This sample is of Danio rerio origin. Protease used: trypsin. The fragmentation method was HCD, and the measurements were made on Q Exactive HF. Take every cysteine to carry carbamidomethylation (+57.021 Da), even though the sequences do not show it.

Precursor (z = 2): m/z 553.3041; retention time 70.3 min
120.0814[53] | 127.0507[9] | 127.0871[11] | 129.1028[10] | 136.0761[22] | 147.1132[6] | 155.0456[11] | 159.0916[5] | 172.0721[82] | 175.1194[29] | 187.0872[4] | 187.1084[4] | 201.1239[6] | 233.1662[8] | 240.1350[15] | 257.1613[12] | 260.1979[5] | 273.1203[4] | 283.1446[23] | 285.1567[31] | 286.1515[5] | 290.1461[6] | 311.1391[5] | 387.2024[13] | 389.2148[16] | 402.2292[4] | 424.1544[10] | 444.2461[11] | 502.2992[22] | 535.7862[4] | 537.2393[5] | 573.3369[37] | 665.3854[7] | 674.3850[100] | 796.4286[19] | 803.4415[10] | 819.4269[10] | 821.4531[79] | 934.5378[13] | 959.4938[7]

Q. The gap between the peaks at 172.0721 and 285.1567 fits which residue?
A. Between the peaks lies a gap of 113.0846, matching leucine or isoleucine (L/I), for which the residue mass is 113.0841.

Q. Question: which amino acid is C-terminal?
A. Arginine [R].

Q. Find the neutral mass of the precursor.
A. In daltons, 1104.594, from (m/z − 1.00728) × 2.

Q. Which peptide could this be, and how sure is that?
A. GNLFTAIVDR
Conf.: 99%

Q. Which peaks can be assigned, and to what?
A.
y6	674.3850
b2	172.0721
y7	821.4531
imm F	120.0814
y5	573.3369
b3	285.1567
y1	175.1194
y4	502.2992
y3	389.2148
y8	934.5378
a3	257.1613
b2-NH3	155.0456
y7-H2O	803.4415
y2	290.1461
y2-NH3	273.1203
y7-H2O++	402.2292

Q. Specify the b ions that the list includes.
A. b2 and b3.

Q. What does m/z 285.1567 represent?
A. The peak at m/z 285.1567 is the ion b3, which here means the first 3 residues (GNL), charge 1+.

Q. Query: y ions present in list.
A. y1, y2, y3, y4, y5, y6, y7 and y8.